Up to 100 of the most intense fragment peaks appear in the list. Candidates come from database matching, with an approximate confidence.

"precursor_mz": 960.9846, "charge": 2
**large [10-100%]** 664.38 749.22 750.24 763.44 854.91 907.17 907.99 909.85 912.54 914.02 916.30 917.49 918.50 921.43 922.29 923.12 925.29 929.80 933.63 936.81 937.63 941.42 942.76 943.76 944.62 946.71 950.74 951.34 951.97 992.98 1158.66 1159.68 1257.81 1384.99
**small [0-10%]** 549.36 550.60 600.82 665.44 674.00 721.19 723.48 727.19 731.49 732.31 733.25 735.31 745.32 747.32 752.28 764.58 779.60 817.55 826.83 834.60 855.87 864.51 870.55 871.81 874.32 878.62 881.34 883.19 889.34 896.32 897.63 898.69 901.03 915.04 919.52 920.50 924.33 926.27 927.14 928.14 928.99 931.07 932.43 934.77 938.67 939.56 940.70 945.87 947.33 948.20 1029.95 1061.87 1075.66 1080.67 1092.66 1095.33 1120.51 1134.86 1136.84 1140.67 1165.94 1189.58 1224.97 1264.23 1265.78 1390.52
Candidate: ITAVC[+47.9847]KVPDESEVVVER
Probability correct: 40%
Other contenders: other (prob. 60%)
Neutral mass: 1919.955 Da
Ions assigned: 664.38 b6; 665.44 b6 isotope; 763.44 b7; 764.58 b7 isotope; 817.55 y7; 946.71 y8; 951.97 precursor-H2O(2+); 1140.67 y10-H2O; 1158.66 y10; 1159.68 y10 isotope; 1257.81 y11

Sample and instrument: The origin of the sample is Homo sapiens. The protease used was trypsin. MS/MS on Orbitrap Fusion Lumos, fragmentation by CID. Fragments were measured at unit resolution, so match them within 0.5 m/z.